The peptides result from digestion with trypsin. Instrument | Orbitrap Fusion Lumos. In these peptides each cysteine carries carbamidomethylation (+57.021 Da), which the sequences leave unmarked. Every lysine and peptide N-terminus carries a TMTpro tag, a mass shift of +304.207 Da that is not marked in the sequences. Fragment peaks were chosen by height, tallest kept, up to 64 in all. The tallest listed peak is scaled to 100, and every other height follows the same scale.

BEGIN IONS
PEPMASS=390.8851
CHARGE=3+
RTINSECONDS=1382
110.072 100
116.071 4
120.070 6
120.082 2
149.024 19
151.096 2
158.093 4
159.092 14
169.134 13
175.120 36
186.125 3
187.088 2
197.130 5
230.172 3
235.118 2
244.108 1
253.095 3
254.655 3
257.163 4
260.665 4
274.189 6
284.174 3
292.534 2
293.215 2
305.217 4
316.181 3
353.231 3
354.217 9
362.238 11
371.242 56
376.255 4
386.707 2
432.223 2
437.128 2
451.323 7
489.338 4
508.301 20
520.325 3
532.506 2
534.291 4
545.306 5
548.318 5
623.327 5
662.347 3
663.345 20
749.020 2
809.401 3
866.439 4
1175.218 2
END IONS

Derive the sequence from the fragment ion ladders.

Precursor record: m/z 390.8851 | charge 3+ | neutral mass 1169.633 Da.

Start at 19.018 (water plus a proton) and follow the y series from the C-terminus:
y1 175.120: +156.102 = R
y2 274.189: +99.069 = V
y3 371.242: +97.053 = P
y4 508.301: +137.059 = H
y5 623.327: +115.026 = D
The gap from the last y ion to the whole peptide (MH+) is 547.31, which corresponds to possibly G + W, after taking off the terminal +304.21 (order not shown)

b series, reading in from the N-terminus, initial value a proton (1.007):
b1 362.238: +361.231 = G with the terminal +304.21
b2 548.318: +186.080 = W
b3 663.345: +115.027 = D

It matches GWDHPVR, which is 1169.627 Da by calculation.

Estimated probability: 0.99
Assignments: 110.072 immonium H, 158.093 y1-NH3+, 159.092 immonium W, 169.134 int PV-CO, 175.120 y1+, 186.125 y3++, 197.130 int PV, 235.118 int HP, 253.095 int DH, 254.655 y4++, 257.163 y2-NH3+, 274.189 y2+, 305.217 whole tag, 353.231 y3-H2O+, 354.217 y3-NH3+, 362.238 b1+, 371.242 y3+, 508.301 y4+, 520.325 a2+, 548.318 b2+, 623.327 y5+, 663.345 b3+